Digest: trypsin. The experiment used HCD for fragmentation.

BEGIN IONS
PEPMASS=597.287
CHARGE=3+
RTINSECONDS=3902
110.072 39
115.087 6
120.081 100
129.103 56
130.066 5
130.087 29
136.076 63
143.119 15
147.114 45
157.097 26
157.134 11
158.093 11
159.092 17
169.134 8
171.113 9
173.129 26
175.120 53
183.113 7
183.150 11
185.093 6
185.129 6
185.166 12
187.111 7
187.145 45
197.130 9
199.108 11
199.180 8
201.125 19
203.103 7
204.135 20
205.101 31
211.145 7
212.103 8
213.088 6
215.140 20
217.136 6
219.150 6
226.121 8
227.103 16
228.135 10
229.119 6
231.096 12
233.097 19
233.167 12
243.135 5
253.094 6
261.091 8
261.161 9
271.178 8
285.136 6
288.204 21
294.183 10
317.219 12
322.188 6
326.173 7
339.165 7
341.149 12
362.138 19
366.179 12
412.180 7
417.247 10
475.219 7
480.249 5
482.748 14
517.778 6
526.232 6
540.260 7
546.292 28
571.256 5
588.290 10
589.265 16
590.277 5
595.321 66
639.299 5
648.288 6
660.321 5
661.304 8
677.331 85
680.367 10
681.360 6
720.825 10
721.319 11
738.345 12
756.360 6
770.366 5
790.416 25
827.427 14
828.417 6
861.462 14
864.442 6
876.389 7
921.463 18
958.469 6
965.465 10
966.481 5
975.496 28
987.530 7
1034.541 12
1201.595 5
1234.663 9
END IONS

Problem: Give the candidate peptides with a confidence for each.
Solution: TMEINPENAIMEELR (near certain, 99%)

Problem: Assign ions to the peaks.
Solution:
677.331: y5
175.120: y1
205.101: a2
975.496: y8
546.292: y4
790.416: y6
288.204: y2
233.097: b2
362.138: b3
589.265: b5
861.462: y7
341.149: internal NPE
158.093: y1-NH3
417.247: y3
271.178: y2-NH3
475.219: b4
339.165: y5(2+)
958.469: y8-NH3
571.256: b5-H2O
1201.595: y10

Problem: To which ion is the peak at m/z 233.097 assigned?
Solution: That peak, m/z 233.097, is b2: the first 2 residues (TM), charge 1+.

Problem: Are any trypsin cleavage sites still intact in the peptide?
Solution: No, none.

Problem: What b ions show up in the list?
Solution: b2, b3, b4 and b5.

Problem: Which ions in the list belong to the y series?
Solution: y1, y2, y3, y4, y5, y6, y7, y8 and y10.